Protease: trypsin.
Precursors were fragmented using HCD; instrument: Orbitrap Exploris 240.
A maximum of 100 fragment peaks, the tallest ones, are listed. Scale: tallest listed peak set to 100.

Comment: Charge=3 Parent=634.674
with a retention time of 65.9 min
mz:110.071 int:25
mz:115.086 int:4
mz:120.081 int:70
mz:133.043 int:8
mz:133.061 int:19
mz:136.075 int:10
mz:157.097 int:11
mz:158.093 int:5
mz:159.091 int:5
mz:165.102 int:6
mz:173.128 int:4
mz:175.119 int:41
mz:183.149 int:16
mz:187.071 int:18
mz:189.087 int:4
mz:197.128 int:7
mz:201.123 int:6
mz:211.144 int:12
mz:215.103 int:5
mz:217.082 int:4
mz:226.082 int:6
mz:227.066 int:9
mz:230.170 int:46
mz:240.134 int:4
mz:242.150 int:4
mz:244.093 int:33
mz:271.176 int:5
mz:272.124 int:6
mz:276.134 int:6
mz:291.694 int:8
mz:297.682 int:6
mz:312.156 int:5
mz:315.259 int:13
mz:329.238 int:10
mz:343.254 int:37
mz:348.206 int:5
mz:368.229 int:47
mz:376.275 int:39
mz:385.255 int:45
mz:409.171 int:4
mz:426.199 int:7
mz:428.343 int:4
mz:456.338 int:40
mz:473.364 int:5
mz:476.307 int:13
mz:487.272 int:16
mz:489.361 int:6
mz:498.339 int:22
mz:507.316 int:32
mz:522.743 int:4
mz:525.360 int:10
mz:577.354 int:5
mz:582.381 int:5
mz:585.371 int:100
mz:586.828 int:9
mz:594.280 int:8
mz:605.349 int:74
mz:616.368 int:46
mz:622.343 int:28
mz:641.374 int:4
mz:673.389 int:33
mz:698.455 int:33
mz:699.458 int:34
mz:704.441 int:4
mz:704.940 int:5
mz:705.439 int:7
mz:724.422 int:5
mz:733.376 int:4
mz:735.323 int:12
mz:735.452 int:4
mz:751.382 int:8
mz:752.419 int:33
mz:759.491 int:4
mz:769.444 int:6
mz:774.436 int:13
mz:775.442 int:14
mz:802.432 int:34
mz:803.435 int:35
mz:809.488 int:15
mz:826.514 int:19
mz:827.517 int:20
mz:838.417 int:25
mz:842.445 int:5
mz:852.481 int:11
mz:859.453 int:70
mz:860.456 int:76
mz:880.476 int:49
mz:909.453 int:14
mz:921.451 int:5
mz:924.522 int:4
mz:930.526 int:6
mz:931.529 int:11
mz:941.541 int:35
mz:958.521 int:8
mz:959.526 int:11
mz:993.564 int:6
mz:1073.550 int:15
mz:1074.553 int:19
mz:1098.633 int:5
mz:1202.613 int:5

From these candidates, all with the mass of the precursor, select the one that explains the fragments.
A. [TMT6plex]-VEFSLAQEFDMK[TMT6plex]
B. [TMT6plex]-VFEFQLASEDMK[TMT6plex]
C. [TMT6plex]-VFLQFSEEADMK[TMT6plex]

Choice B ([TMT6plex]-VFEFQLASEDMK[TMT6plex]).

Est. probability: 99%
Interpreted peaks:
  376.275 y(1)
  507.316 y(2)
  622.343 y(3)
  751.382 y(4)
  838.417 y(5)
  909.453 y(6)
  329.238 b(1)
  476.307 b(2)
  605.349 b(3)
  752.419 b(4)
  880.476 b(5)
  993.564 b(6)
  733.376 y(4)-H2O
  577.354 a(3)
  724.422 a(4)
  852.481 a(5)
  120.081 imm F
  230.170 whole tag
Further peaks fit a co-eluting peptide: [TMT6plex]-ILC[Carbamidomethyl]GEGVDQLSLPLR (3+), giving y(1) 175.119, y(3) 385.255, b(2) 456.338, y(4) 498.339, y(5) 585.371, b(3) 616.368, b(4) 673.389, y(6) 698.455, b(5) 802.432, y(7) 826.514, b(6) 859.453, y(8) 941.541, b(7) 958.521, b(8) 1073.550